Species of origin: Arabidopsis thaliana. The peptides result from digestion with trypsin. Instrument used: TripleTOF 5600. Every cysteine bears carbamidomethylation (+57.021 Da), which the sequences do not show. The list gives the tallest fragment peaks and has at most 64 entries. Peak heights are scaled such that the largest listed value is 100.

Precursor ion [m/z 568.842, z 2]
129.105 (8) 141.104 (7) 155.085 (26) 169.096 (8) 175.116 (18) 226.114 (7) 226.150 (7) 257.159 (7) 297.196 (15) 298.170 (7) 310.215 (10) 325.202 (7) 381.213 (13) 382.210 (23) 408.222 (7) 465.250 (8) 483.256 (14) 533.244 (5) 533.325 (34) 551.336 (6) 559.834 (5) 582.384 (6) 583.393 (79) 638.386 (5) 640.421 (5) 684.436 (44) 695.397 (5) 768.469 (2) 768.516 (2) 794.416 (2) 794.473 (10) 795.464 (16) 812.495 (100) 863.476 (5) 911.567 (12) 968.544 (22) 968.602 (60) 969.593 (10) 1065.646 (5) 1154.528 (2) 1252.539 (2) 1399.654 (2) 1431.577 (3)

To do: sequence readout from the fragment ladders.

The precursor has m/z 568.842 and charge 2+, which gives a neutral mass of 1135.669 Da.

y ladder as read from the C-terminus, with water plus a proton (19.018) as the base:
y1 175.116: +156.098 = R
y? 583.393: +408.277 = a gap of unknown composition
y? 684.436: +101.043 = T
y? 812.495: +128.059 = Q
y? 911.567: +99.072 = V
y? 968.602: +57.035 = G
y? 1065.646: +97.044 = P
Last y ion to MH+: 71.03 = A

Together the steps give APGVQT[gap 408.277]R, with each open stretch written as its mass.

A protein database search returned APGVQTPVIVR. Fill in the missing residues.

408.277: PVIV, 408.274 by calculation
Peptide mass: 1135.671 Da (calculated).

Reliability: 99%
Fragment ions: 175.116 = y1 | 583.393 = y5 | 684.436 = y6 | 812.495 = y7 | 911.567 = y8 | 968.602 = y9 | 1065.646 = y10 | 533.325 = y10++ | 169.096 = b2 | 257.159 = y2-NH3 | 794.473 = y7-H2O | 795.464 = y7-NH3 | 141.104 = a2 | 559.834 = parent-H2O++ | 310.215 = int. PVI | 382.210 = int. PGVQ | 483.256 = int. PGVQT